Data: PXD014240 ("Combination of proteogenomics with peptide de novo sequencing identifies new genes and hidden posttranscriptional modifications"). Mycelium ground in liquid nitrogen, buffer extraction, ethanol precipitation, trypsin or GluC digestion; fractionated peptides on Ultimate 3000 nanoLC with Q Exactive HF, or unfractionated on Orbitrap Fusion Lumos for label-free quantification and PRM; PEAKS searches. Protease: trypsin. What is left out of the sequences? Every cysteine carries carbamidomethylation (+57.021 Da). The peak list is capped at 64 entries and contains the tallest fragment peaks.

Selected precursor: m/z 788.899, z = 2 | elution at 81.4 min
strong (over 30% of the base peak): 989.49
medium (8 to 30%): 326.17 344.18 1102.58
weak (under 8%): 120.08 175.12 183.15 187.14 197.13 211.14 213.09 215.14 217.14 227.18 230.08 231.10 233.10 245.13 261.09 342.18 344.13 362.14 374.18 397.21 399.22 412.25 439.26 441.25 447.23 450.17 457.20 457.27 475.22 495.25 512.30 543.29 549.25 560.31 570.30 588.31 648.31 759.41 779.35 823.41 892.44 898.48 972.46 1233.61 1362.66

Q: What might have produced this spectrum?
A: LTEMLPLMVVCDR (99%)

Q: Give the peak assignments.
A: y_1 = 175.12, y_3 = 450.17, y_4 = 549.25, y_5 = 648.31, y_6 = 779.35, y_7 = 892.44, y_8 = 989.49, y_8^2 = 495.25, y_9 = 1102.58, y_10 = 1233.61, y_11 = 1362.66, b_2 = 215.14, b_3 = 344.18, b_4 = 475.22, b_5 = 588.31, y_8-NH3 = 972.46, b_2-H2O = 197.13, b_3-H2O = 326.17, b_5-H2O = 570.30, a_2 = 187.14, a_4 = 447.23, a_5 = 560.31, int. LP-CO = 183.15, int. LP = 211.14, int. TE-H2O = 213.09, int. ML-CO = 217.14, int. TE = 231.10, int. EM-CO = 233.10, int. ML = 245.13, int. EM = 261.09, int. MLP = 342.18, int. TEM-H2O = 344.13, int. TEM = 362.14, int. EML = 374.18, int. PLMV = 441.25

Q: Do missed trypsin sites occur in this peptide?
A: None were missed.